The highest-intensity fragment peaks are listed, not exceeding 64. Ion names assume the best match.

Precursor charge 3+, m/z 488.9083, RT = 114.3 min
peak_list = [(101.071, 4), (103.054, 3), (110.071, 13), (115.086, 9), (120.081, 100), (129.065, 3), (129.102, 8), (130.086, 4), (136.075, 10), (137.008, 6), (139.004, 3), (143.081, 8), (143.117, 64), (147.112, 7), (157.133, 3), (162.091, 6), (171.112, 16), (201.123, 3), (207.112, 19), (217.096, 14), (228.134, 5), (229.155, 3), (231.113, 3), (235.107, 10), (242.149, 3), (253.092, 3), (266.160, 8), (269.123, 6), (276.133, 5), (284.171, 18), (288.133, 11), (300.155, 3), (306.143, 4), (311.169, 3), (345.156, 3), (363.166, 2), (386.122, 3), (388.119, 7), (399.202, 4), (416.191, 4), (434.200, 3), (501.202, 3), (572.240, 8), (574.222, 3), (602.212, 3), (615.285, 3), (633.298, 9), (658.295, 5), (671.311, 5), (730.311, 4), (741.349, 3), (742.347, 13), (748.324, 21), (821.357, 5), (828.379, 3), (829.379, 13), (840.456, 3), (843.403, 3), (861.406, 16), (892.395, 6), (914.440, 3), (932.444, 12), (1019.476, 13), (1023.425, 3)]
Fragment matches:
- 147.112: y1
- 284.171: y2
- 399.202: y3
- 633.298: y5
- 748.324: y6
- 861.406: y7
- 932.444: y8
- 1019.476: y9
- 171.112: b2
- 228.134: b3
- 129.102: y1-H2O
- 130.086: y1-NH3
- 266.160: y2-H2O
- 615.285: y5-H2O
- 730.311: y6-H2O
- 843.403: y7-H2O
- 914.440: y8-H2O
- 143.117: a2
- 101.071: int. GA-CO
- 129.065: int. GA
- 207.112: int. FS-CO
- 217.096: int. FS-H2O
- 235.107: int. FS
- 253.092: int. DH
- 276.133: int. GAF
- 288.133: int. AFS-H2O
- 300.155: int. AID
- 306.143: int. AFS
- 363.166: int. GAFS
- 110.071: Imm-H
- 120.081: Imm-F
Putative IDs:
* AVGAFSAIDSFDHK (confidence 99%)
Modifications: none; Chemical formula: C66H97N17O21; Theoretical neutral mass: 1463.7045 Da; Intensity explained: 71%; Cleavages seen: 10 of 13; Neutral mass: 1463.703 Da; Stretches of unproven order: A1-V2, A4-F5, S10-F11

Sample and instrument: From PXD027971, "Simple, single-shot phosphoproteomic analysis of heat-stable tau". Species listed for the study: Macaca mulatta and Rattus norvegicus. Conditions of this sample: material: dorsolateral prefrontal cortex; time: 25.3 years of age; age group: aged; extract: heat-stable fraction, total lysate (unenriched). Peptides were produced with trypsin as the protease. These spectra were measured on Q Exactive.